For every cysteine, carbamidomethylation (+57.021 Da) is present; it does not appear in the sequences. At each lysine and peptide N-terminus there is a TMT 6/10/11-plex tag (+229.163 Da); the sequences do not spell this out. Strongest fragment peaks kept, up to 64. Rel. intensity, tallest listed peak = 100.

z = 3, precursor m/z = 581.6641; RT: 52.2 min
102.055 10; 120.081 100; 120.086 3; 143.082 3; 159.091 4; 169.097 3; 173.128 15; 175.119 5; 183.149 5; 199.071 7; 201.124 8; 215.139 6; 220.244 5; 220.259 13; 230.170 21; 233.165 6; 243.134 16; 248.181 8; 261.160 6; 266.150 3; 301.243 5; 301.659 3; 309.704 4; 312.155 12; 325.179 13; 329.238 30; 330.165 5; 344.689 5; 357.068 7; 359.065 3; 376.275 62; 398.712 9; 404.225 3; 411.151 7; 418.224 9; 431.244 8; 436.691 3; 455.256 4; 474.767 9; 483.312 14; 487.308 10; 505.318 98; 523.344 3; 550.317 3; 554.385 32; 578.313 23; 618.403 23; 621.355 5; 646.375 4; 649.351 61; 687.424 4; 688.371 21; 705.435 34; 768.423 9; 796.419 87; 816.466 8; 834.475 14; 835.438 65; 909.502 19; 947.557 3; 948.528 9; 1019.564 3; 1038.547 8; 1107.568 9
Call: SNFAFLESLEK (0.99)
Molecular formula: C75[13C]8H129N15[15N]2O23; Calculated monoisotopic mass: 1741.9656 Da; Mass error: +2.8 ppm; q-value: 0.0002; Residues the ladder does not order: S1-N2
Matched peaks: [(102.055, "imm E"), (120.081, "imm F"), (173.128, "int(SL-CO)"), (201.124, "int(SL)"), (215.139, "int(LE-CO)"), (230.170, "intact tag"), (233.165, "int(FL-CO)"), (243.134, "int(LE)"), (261.160, "int(FL)"), (309.704, "y3++"), (312.155, "int(LES-H2O)"), (330.165, "int(LES)"), (376.275, "y1"), (431.244, "b2"), (487.308, "y2-H2O"), (505.318, "y2"), (550.317, "a3"), (578.313, "b3"), (618.403, "y3"), (621.355, "a4"), (649.351, "b4"), (687.424, "y4-H2O"), (705.435, "y4"), (768.423, "a5"), (796.419, "b5"), (816.466, "y5-H2O"), (834.475, "y5"), (909.502, "b6"), (947.557, "y6"), (1038.547, "b7"), (1107.568, "b8-H2O")]

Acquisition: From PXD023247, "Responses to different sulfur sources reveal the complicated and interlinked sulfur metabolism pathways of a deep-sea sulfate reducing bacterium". Sample from Oceanidesulfovibrio marinus. Sample details: run type: fraction series; strain: CS1; material: cells. Proteolytic enzyme: trypsin. Peptides were fragmented with HCD and the spectra were recorded on Q Exactive Plus.